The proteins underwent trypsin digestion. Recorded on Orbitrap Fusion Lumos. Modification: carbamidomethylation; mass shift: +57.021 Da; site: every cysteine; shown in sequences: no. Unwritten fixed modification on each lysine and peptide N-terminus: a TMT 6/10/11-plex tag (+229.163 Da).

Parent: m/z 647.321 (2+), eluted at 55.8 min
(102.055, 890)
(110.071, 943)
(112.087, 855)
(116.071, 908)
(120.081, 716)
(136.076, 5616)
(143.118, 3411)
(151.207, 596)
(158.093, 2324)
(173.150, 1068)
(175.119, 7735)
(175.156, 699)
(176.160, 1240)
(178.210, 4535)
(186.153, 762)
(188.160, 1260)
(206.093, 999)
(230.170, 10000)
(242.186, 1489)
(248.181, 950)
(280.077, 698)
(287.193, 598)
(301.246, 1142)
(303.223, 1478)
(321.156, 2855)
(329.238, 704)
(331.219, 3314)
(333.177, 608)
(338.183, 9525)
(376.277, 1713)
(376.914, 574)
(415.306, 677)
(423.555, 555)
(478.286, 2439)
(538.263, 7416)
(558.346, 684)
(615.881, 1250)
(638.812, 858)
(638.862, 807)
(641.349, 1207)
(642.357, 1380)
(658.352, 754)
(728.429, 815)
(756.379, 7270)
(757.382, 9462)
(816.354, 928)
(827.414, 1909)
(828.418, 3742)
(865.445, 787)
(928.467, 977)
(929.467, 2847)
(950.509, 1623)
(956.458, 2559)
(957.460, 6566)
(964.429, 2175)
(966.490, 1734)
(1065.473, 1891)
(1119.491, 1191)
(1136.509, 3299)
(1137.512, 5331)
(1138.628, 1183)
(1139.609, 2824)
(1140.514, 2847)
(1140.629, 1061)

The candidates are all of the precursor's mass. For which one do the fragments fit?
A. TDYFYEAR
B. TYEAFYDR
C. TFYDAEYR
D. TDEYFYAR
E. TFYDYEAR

It is C, TFYDAEYR. Matches among the b and y ions: 4 for A, 2 for B, 10 for C, 2 for D and 7 for E.

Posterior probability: 99%
Peak annotations: 102.06 immonium E, 112.09 immonium R-NH3, 120.08 immonium F, 136.08 immonium Y, 158.09 y1-NH3+, 175.12 y1+, 230.17 intact tag, 303.22 a1+, 321.16 y2-NH3+, 331.22 b1+, 338.18 y2+, 478.29 b2+, 538.26 y4+, 638.81 precursor-NH3++, 641.35 b3+, 756.38 b4+, 816.35 y6+, 827.41 b5+, 928.47 a6+, 956.46 b6+